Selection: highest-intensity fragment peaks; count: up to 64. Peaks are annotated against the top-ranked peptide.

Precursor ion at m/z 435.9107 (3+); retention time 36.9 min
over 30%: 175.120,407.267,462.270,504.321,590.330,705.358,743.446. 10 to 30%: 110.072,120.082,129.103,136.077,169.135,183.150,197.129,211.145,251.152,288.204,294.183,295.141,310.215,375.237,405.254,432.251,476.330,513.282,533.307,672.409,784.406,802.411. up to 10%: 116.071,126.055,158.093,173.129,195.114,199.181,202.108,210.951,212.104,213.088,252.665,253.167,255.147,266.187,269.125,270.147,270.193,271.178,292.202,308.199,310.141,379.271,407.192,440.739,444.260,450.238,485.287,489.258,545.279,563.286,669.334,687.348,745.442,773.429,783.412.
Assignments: y1 +R at 175.12; y2 +L at 288.20; y3 +S at 375.24; y4 +S at 462.27; y5 +A at 533.31; y6 +G at 590.33; y7 +N[Deamidated] at 705.36; y8 +P at 802.41; y9 2+ +P at 450.24; b2 +VP at 197.13; b3 +L at 310.22; b4 +P at 407.27; b5 +P at 504.32; b8 +PN[Deamidated]G at 773.43; y1-NH3 at 158.09; y2-H2O at 270.19; y2-NH3 at 271.18; y4-H2O at 444.26; y7-H2O at 687.35; y8-H2O at 784.41; b3-H2O at 292.20; a2 at 169.14; a4 at 379.27; a5 at 476.33; internal-PL-CO at 183.15; internal-PP at 195.11; internal-PL at 211.15; internal-PN[Deamidated] at 213.09; internal-PLP at 308.20; internal-PPN[Deamidated] at 310.14; internal-PLPP at 405.25; internal-PPPN[Deamidated] at 407.19
Interpretation: VPLPPPN[Deamidated]GASSLR (prob. 99%)
PTMs: deamidation on N7
Chemical formula: C58H96N16O18
Calculated mass: 1304.7089 Da
From protein: Amine oxidase [copper-containing] 2 (AOC2, O75106)
Position in protein: 285-297

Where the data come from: Sample from Homo sapiens. The proteins underwent trypsin digestion. Spectra were acquired by HCD fragmentation.